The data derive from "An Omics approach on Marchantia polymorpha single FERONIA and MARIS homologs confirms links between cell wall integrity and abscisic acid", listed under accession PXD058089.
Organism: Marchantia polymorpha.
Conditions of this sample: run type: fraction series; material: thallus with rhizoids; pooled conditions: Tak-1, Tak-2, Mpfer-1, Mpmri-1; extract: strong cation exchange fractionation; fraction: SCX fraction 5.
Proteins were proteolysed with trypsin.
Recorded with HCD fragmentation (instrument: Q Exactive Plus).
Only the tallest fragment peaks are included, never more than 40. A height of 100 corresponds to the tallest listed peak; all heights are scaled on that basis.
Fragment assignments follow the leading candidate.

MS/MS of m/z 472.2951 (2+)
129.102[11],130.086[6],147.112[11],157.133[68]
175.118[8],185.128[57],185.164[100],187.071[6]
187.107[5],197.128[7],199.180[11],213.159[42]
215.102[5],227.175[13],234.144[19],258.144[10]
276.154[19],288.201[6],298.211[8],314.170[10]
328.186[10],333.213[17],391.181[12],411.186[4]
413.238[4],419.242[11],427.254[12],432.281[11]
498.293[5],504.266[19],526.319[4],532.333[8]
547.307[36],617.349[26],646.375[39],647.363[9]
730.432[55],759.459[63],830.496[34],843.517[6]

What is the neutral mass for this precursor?
That works out to 942.576 Da: (m/z − 1.00728) × 2.

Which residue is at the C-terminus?
K (lysine).

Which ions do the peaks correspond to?
147.112 [y1 +K]; 234.144 [y2 +S]; 333.213 [y3 +V]; 432.281 [y4 +V]; 547.307 [y5 +D]; 646.375 [y6 +V]; 759.459 [y7 +L]; 830.496 [y8 +A]; 185.128 [b2 +LA]; 298.211 [b3 +L]; 129.102 [y1-18]; 130.086 [y1-17]; 157.133 [a2]; 185.164 [internal LV-28]; 187.107 [internal VS]; 213.159 [internal LV]; 215.102 [internal VD]; 314.170 [internal VDV]; 328.186 [internal LVD]; 413.238 [internal VDVV]; 427.254 [internal LVDV]

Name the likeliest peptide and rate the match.
LALVDVVSK
Posterior probability: 99%

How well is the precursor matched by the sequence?
The deviation from the calculated m/z of 472.2948 is +0.7 ppm.

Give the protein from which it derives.
4-coumarate--CoA ligase (AXG93_1513s1030, A0A176W9L3), residues 57 to 65.